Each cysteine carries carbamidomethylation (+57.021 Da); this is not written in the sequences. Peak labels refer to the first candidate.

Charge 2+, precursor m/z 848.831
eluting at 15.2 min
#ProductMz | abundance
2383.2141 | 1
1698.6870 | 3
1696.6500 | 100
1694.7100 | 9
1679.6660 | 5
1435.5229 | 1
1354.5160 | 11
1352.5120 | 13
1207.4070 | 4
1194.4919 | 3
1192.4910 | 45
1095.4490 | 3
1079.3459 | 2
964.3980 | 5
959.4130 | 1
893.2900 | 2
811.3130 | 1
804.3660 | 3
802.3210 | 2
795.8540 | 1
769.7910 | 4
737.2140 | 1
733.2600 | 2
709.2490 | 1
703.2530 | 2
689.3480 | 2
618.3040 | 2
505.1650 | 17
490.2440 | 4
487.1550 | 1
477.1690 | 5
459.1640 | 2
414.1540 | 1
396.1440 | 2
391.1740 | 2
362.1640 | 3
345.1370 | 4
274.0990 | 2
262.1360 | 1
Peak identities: y2 (262.1360), b3 (274.0990), b4 (345.1370), y3 (391.1740), a5 (477.1690), b5-H2O (487.1550), y4 (490.2440), b5 (505.1650), y5 (618.3040), y6 (689.3480), b7 (733.2600), y13^2+ (769.7910), y7 (804.3660), b8 (893.2900), y8 (964.3980), b10 (1079.3459), y9 (1095.4490), y10 (1192.4910), b11 (1207.4070), y11 (1352.5120), b13 (1435.5229), precursor (1696.6500)
Top candidate: SADACPMCDAQVEDK
Assignment confidence: 99%
Could also be: -
Modified residues: only the fixed ones; Formula: C65H105N19O28S3; Intensity explained: 82%; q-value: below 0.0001; Species: Periconia digitata; Order not fixed by the main ion series: S1-A2, D14-K15

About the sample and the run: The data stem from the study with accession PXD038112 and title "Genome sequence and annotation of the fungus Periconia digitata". The sample originates from Periconia digitata. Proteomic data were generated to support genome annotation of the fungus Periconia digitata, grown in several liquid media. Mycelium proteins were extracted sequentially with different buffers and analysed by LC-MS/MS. Mycelium ground in liquid nitrogen, sequential Tris/NaCl/urea/guanidine extraction, reduction, alkylation, trypsin digestion, C18 cleanup; nanoUHPLC timsTOF Pro PASEF DDA, Aurora C18 column, 57 min gradient. The sample: strain: Y3 (CNCM I-4278); material: mycelium. Proteolysis was carried out with trypsin. Acquisition instrument: timsTOF Pro.